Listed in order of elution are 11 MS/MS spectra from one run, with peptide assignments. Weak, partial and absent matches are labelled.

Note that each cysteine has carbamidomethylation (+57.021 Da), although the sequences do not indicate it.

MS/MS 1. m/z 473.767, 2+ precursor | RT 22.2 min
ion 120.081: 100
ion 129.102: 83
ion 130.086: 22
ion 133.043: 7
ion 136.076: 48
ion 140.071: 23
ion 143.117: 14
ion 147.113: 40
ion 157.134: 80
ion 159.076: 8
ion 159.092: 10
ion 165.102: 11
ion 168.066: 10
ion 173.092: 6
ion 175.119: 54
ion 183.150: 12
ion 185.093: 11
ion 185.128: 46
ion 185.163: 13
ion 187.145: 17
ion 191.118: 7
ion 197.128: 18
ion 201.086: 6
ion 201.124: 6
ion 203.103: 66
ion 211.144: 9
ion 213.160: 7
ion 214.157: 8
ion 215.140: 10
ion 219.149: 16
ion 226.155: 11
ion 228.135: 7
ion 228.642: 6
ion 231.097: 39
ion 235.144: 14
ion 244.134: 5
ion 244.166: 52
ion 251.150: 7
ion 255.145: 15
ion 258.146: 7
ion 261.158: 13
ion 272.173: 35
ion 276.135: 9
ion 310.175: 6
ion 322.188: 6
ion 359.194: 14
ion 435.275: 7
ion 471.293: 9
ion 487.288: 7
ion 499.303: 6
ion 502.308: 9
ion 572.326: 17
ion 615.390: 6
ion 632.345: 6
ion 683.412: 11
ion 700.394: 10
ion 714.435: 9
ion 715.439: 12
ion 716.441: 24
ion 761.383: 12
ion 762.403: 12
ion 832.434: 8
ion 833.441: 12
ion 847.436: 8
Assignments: y1-H2O (129.10) | y1-NH3 (130.09) | y1 (147.11) | b2 (201.12) | y2-H2O (226.16) | y5-H2O(2+) (235.14) | y2 (244.17) | b3 (258.15) | b4 (359.19) | y5 (487.29)
Sequence: VTGTTATAPK, 80%

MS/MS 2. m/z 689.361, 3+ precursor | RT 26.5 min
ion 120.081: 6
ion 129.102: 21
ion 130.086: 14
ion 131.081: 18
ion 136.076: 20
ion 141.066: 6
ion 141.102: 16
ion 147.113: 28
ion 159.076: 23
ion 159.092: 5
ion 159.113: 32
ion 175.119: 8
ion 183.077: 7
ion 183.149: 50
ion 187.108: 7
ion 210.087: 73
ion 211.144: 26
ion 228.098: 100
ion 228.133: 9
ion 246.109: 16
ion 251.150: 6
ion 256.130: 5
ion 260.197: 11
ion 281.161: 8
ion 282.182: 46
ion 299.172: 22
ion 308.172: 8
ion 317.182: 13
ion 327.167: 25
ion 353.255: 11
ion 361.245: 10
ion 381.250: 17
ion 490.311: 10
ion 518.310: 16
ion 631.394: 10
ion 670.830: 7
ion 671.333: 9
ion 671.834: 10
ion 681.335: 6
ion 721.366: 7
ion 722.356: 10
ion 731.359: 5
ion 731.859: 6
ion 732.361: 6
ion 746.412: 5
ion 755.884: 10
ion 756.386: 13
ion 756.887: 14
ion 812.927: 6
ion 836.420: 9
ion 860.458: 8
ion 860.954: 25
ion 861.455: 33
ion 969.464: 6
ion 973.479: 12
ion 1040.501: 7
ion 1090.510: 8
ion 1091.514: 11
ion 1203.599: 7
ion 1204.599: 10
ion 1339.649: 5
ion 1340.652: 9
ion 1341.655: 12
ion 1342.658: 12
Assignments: y1-H2O (129.10) | y1-NH3 (130.09) | a2 (131.08) | b2-H2O (141.07) | y1 (147.11) | b2 (159.08) | b3-H2O (228.10) | b3 (246.11) | y2 (260.20) | internal-PIA (282.18) | internal-AVH (308.17) | b4-H2O (327.17) | y3 (361.25) | internal-VPIA (381.25) | internal-PIAVH (518.31) | internal-PIAVHL (631.39) | y8 (836.42) | y9 (973.48)
Sequence: ASSVPIAVHLDHGGTMETIK with an M+3 precursor, 90%
Modifications: none; Molecular formula: C89H147N25O29S; Explained intensity: 39%; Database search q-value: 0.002; Residues whose order the peaks leave open: A1-S2, V4-D11, G13-E17

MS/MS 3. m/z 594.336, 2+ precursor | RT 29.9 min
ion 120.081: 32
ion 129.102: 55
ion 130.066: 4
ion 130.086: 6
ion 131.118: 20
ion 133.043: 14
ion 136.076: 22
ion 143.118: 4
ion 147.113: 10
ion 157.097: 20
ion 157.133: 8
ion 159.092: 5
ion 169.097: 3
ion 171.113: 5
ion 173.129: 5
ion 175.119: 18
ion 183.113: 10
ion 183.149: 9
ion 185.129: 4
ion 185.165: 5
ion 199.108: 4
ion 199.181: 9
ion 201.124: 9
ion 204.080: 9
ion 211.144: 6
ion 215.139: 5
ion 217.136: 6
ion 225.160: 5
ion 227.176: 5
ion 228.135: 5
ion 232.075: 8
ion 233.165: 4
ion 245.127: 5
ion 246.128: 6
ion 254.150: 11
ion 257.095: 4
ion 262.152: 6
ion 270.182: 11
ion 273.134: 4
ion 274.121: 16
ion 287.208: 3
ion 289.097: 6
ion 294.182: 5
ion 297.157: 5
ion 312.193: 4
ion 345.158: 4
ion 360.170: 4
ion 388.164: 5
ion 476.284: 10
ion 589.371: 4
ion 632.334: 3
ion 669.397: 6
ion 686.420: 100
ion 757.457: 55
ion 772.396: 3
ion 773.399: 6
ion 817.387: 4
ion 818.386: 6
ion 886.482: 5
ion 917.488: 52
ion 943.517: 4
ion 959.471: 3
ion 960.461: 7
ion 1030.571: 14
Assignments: a2 (129.10) | imm(C(cam)) (133.04) | b2 (157.10) | internal-AP (169.10) | internal-IS-CO (173.13) | y1 (175.12) | internal-IS-H2O (183.11) | internal-PI-CO (183.15) | internal-IS (201.12) | internal-CA-CO (204.08) | internal-PI (211.14) | internal-IT (215.14) | internal-CA (232.08) | y2-NH3 (245.13) | internal-LC-CO (246.13) | y2 (262.15) | b3 (270.18) | internal-LC (274.12) | internal-PIT-H2O (294.18) | internal-PIT (312.19) | internal-LCA (345.16) | y4 (476.28) | y5 (589.37) | y6-NH3 (669.40) | y6 (686.42) | y7 (757.46) | y8 (917.49) | y9 (1030.57)
Sequence: GVLCAPITISR with an M+1 precursor, 99%
Modifications: only the fixed ones; Molecular formula: C51H91N15O15S; Explained intensity: 66%; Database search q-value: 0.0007; Residues whose order the peaks leave open: G1-V2, T8-I9

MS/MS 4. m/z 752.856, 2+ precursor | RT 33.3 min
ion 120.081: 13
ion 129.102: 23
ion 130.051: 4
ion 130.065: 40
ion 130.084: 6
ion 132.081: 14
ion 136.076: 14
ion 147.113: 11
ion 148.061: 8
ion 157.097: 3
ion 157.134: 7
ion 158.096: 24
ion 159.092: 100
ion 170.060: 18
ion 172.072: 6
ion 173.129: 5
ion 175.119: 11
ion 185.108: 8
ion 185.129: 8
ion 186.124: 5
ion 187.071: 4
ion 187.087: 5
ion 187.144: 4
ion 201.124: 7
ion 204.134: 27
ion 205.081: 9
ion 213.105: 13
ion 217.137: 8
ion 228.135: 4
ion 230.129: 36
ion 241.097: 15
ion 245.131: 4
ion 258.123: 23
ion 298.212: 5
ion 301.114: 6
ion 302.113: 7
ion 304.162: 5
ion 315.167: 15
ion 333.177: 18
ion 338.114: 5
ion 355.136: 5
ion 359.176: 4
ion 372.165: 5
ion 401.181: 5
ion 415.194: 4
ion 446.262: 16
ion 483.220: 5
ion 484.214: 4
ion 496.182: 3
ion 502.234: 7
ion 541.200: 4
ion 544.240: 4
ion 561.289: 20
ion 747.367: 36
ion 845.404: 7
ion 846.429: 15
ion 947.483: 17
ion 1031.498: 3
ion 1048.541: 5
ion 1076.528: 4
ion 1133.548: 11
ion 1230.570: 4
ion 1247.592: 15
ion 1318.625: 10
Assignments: no ion series assigned
Sequence: none found

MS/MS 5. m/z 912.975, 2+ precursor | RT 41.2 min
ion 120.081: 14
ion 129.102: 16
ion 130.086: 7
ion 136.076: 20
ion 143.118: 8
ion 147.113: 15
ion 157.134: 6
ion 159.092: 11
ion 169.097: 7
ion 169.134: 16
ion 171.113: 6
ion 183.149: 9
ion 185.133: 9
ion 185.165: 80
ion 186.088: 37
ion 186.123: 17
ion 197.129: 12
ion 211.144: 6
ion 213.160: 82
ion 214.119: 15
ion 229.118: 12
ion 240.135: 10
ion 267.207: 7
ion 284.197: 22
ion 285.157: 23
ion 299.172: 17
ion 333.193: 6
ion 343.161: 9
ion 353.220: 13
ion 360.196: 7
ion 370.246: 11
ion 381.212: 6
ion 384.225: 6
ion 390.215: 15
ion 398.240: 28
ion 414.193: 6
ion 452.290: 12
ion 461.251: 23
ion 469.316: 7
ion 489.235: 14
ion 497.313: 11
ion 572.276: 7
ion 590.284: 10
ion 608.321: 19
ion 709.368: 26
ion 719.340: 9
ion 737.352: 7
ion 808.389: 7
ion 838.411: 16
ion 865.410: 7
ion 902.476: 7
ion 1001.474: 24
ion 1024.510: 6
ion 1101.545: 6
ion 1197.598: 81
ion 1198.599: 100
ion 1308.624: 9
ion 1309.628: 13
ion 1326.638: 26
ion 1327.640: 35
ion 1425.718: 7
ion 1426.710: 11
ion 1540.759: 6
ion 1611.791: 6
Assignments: imm(F) (120.08) | y1-H2O (129.10) | y1-NH3 (130.09) | imm(Y) (136.08) | y1 (147.11) | imm(W) (159.09) | internal-PV-CO (169.13) | a2 (185.17) | internal-AN (186.09) | internal-NV-CO (186.12) | internal-PV (197.13) | b2 (213.16) | internal-NV (214.12) | internal-VE (229.12) | b3 (284.20) | internal-ANV (285.16) | internal-LAN (299.17) | y2 (333.19) | internal-NVE (343.16) | a4 (370.25) | b4-NH3 (381.21) | y3 (390.22) | b4 (398.24) | y4 (461.25) | a5 (469.32) | internal-EPVY (489.24) | b5 (497.31) | internal-PVYET (590.28) | y5 (608.32) | y6 (709.37) | internal-PVYETF (737.35) | y7 (838.41) | y8 (1001.47) | y10 (1197.60) | b11-NH3 (1198.60) | y11-H2O (1308.62) | y11-H2O iso1 (1309.63) | y11 (1326.64) | y11 iso1 (1327.64) | y12 (1425.72) | y12 iso1 (1426.71)
Sequence: VLANVEPVYETFAGWK with an M+2 precursor, 99%
Modifications: none; Molecular formula: C87H127N19O24; Explained intensity: 84%; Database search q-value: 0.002; Residues whose order the peaks leave open: V1-L2, P7-V8

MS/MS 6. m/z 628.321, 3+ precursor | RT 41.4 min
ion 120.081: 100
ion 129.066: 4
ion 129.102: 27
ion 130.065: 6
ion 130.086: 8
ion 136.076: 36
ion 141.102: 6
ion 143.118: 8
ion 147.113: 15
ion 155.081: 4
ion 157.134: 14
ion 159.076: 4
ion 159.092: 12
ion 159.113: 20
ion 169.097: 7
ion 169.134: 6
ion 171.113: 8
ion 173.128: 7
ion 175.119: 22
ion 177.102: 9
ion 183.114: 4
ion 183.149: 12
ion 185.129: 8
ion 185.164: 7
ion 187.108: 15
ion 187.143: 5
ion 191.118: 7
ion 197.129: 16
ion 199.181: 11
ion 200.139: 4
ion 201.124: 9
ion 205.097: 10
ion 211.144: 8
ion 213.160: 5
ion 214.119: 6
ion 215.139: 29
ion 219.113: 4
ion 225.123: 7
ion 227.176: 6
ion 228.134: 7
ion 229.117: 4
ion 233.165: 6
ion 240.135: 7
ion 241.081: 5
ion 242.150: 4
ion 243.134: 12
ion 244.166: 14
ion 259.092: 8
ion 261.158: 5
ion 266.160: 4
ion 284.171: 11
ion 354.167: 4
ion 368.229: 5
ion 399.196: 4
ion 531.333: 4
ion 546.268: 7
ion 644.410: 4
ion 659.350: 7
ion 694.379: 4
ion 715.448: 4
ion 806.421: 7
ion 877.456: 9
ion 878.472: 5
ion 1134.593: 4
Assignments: imm(F) (120.08) | y1-H2O (129.10) | y1-NH3 (130.09) | y1 (147.11) | a2 (177.10) | b2 (205.10) | y2-H2O (266.16) | y2 (284.17) | y3 (399.20) | b6 (546.27) | y5 (659.35) | y6 (806.42) | y7 (877.46) | y10 (1134.59)
Sequence: FGGNLGTTGSLAFLFDHK with an M+1 precursor, 98%
Modifications: none; Molecular formula: C87H128N22O25; Explained intensity: 34%; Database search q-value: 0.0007; Residues whose order the peaks leave open: F1-G2, G3-G6, G9-L11, L14-F15

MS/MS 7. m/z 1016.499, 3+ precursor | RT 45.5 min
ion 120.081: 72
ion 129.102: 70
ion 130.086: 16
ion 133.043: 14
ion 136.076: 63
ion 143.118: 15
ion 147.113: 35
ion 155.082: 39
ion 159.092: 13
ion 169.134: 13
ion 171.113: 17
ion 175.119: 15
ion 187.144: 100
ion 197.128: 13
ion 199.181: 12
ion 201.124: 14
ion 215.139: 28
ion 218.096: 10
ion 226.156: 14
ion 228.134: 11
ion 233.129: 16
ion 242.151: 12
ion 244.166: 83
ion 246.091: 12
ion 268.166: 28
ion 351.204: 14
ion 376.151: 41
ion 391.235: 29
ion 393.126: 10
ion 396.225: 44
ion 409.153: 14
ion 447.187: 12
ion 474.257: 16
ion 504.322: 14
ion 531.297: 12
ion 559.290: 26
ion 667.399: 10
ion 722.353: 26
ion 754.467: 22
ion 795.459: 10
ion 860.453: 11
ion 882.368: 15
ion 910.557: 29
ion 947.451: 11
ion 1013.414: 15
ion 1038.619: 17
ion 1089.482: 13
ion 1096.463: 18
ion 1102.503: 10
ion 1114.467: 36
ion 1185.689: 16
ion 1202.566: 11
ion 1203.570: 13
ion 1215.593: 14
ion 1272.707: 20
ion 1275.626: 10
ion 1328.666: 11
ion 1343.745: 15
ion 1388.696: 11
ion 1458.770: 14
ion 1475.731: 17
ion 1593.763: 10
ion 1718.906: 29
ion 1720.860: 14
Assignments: imm(F) (120.08) | y1-H2O (129.10) | y1-NH3 (130.09) | imm(C(cam)) (133.04) | imm(Y) (136.08) | internal-GL-CO (143.12) | y1 (147.11) | internal-PG (155.08) | internal-GL (171.11) | a2 (187.14) | b2-H2O (197.13) | b2 (215.14) | y2-H2O (226.16) | internal-LQ (242.15) | y2 (244.17) | internal-IPG (268.17) | b4-H2O (351.20) | internal-PYD (376.15) | y3 (391.24) | internal-CMT (393.13) | internal-PGLQ (396.23) | internal-PYDA (447.19) | y4 (504.32) | internal-PGLQY (559.29) | internal-PGLQYY (722.35) | y6 (754.47) | y8 (910.56) | y9 (1038.62) | y10 (1185.69) | y11 (1272.71) | y12 (1343.75) | y13 (1458.77) | y15 (1718.91)
Sequence: TIPGLQYYCMTPYDASFQGVHILFPK with an M+1 precursor, 98%
Modifications: only the fixed ones; Molecular formula: C143H208N32O38S2; Explained intensity: 70%; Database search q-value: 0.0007; Residues whose order the peaks leave open: T1-I2, P3-T11, P12-Y13, G19-V20, H21-I22

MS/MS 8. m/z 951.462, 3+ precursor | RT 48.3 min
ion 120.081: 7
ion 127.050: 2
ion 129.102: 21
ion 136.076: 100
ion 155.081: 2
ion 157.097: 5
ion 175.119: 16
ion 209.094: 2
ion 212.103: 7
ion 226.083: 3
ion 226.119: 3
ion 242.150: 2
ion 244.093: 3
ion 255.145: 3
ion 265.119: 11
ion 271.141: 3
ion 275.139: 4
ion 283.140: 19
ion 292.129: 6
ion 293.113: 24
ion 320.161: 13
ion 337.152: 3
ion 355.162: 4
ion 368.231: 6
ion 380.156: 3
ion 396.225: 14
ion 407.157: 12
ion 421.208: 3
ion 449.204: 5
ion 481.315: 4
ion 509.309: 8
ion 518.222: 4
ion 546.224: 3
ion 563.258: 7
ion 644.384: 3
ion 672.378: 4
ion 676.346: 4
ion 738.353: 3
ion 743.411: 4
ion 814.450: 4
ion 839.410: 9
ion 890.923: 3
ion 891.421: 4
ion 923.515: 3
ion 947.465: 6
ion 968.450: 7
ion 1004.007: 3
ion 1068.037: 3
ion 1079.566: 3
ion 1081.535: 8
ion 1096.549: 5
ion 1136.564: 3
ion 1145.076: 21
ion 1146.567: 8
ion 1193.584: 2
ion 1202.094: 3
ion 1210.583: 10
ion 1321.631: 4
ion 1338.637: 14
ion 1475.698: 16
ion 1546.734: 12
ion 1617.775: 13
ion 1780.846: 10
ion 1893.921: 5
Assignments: a2 (129.10) | imm(Y) (136.08) | internal-PG (155.08) | b2 (157.10) | y1 (175.12) | internal-NP (212.10) | internal-EN-H2O (226.08) | internal-GAI (242.15) | internal-EN (244.09) | internal-YE-CO (265.12) | internal-PGGA (283.14) | internal-YE (293.11) | b3 (320.16) | internal-PGGAI (396.23) | internal-YEN (407.16) | a4 (421.21) | b4 (449.20) | internal-PGGAIL (509.31) | b5-NH3 (546.22) | y4 (563.26) | y5 (676.35) | y11(2+) (738.35) | y6 (839.41) | y14(2+) (890.92) | y14(2+) iso1 (891.42) | y15(2+) (947.47) | y7 (968.45) | y16(2+) (1004.01) | y18(2+) (1068.04) | y8 (1081.54) | y19(2+) (1096.55) | b21(2+) (1145.08) | y21-NH3(2+) (1193.58) | y21(2+) (1202.09) | y9 (1210.58) | y10 (1338.64) | y11 (1475.70) | y12 (1546.73) | y13 (1617.78) | y14 (1780.85) | y15 (1893.92)
Sequence: GVYENPGGAILYAAHQELEYLCLDR with an M+1 precursor, 99%
Modifications: only the fixed ones; Molecular formula: C127H191N33O40S; Explained intensity: 83%; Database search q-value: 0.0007; Residues whose order the peaks leave open: G1-V2, N5-P6, G8-A9, C22-D24

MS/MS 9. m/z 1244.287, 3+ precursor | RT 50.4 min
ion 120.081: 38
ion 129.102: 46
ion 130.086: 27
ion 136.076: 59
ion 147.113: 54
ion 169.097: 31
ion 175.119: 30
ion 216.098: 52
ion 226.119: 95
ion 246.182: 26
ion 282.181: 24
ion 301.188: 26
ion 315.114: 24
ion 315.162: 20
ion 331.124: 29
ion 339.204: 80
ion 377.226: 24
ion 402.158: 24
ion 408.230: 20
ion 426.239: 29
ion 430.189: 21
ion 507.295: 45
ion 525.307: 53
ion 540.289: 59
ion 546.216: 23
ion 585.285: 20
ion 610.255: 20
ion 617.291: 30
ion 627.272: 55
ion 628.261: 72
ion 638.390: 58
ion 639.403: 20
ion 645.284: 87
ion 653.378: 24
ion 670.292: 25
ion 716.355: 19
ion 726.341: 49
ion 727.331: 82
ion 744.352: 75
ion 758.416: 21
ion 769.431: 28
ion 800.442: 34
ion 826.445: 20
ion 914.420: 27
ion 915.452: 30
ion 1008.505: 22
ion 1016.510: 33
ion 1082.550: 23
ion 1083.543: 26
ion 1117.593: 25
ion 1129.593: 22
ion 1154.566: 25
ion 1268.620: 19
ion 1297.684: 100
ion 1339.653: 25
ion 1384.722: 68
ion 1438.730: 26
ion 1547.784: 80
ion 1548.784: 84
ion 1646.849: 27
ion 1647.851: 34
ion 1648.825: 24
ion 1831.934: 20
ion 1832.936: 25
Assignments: imm(F) (120.08) | y1-H2O (129.10) | y1-NH3 (130.09) | imm(Y) (136.08) | y1 (147.11) | internal-PA (169.10) | b2 (216.10) | internal-PQ (226.12) | y2 (246.18) | internal-PAL (282.18) | internal-GPC (315.11) | b3 (331.12) | internal-PQI (339.20) | y3 (377.23) | b4 (402.16) | internal-PQISV (525.31) | y4 (540.29) | b6 (546.22) | a7 (617.29) | b7-H2O (627.27) | b7-NH3 (628.26) | internal-PQISVI (638.39) | b7 (645.28) | y5 (653.38) | a8 (716.36) | b8-H2O (726.34) | b8-NH3 (727.33) | b8 (744.35) | y6 (800.44) | y7 (915.45) | y8 (1016.51) | b11 (1082.55) | y9 (1129.59) | y11 (1297.68) | y12 (1384.72) | y13 (1547.78) | y13 iso1 (1548.78) | y14 (1646.85) | y14 iso1 (1647.85) | b17-H2O (1648.83) | y17 (1831.93) | y17 iso1 (1832.94)
Sequence: NTDASGVVPQISVIMGPCAGGAVYSPALTDFIYMVK with an M+2 precursor, 99%
Modifications: only the fixed ones; Molecular formula: C166H262N40O51S3; Explained intensity: 78%; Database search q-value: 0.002; Residues whose order the peaks leave open: N1-T2, S5-G6, P9-I11, S12-A19, G20-A22, P26-A27

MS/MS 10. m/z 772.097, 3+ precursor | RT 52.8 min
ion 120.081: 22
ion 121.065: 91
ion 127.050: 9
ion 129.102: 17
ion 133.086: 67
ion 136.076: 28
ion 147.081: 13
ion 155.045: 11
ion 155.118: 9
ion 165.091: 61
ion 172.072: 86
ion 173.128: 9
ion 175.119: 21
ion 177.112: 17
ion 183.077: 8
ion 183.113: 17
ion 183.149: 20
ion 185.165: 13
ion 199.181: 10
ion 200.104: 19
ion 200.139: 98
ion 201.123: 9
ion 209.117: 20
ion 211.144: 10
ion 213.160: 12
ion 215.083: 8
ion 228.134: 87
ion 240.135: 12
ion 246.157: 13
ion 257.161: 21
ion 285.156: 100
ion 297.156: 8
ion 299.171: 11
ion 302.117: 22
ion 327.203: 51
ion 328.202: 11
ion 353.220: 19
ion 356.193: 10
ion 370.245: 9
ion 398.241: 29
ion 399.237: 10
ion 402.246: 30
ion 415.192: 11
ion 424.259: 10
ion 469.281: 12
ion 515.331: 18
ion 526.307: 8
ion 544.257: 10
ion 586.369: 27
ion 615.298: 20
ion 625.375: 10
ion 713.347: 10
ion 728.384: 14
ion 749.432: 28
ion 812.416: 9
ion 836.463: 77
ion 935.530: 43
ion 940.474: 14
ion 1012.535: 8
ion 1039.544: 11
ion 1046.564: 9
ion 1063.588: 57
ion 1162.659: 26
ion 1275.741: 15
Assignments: imm(Y) (136.08) | y1 (175.12) | internal-LV-CO (185.17) | internal-AAG (200.10) | a2 (200.14) | internal-LV (213.16) | b2 (228.13) | y2 (246.16) | internal-VAAG (299.17) | b3 (327.20) | y3-NH3 (328.20) | a4 (370.25) | b4 (398.24) | y4 (402.25) | b5 (469.28) | y5 (515.33) | y6 (586.37) | y7 (749.43) | y8 (836.46) | y9 (935.53) | b10 (940.47) | b11 (1039.54) | y10-NH3 (1046.56) | y10 (1063.59) | y11 (1162.66) | y12 (1275.74)
Sequence: NLVAAGVADEVLVQVSYAIGVAR, 99%
Modifications: none; Molecular formula: C103H172N28O32; Explained intensity: 48%; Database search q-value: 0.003; Residues whose order the peaks leave open: N1-L2, G6-E10, G20-V21

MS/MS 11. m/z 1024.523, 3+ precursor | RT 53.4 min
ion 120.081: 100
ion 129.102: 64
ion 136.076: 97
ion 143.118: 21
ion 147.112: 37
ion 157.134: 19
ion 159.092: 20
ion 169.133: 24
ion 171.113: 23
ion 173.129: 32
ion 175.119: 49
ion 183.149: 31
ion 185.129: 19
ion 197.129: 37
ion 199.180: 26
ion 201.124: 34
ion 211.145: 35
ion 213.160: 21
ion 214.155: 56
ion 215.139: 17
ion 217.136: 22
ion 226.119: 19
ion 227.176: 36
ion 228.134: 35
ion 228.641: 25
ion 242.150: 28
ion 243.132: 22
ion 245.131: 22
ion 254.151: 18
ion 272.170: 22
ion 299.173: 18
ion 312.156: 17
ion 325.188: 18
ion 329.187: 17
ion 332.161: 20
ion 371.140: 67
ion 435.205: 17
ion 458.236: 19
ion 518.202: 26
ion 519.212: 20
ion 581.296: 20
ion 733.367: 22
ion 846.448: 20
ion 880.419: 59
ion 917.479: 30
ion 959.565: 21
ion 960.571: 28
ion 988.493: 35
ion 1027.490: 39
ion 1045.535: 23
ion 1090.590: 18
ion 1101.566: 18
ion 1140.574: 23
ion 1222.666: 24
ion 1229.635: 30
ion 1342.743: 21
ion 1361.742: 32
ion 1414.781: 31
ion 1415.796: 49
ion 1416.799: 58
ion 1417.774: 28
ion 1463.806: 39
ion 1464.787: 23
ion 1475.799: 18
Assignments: imm(F) (120.08) | y1-H2O (129.10) | y1 (147.11) | a2 (214.16) | b2 (242.15) | b3-NH3 (312.16) | b3 (329.19) | y3 (435.21) | y6 (733.37) | y7 (846.45) | y8 (917.48) | y9 (1045.54) | y12 (1342.74)
Sequence: QISSFMSEISDEFKVVVVQAINALCQK with an M+1 precursor, 75%; alternatively Q[+0.9840]ISSFMSEISDEFKVVVVQAINALCQK, 15%

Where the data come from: Enzymatic digestion was performed using trypsin. The spectra come from Q Exactive HF, and fragmentation was by HCD.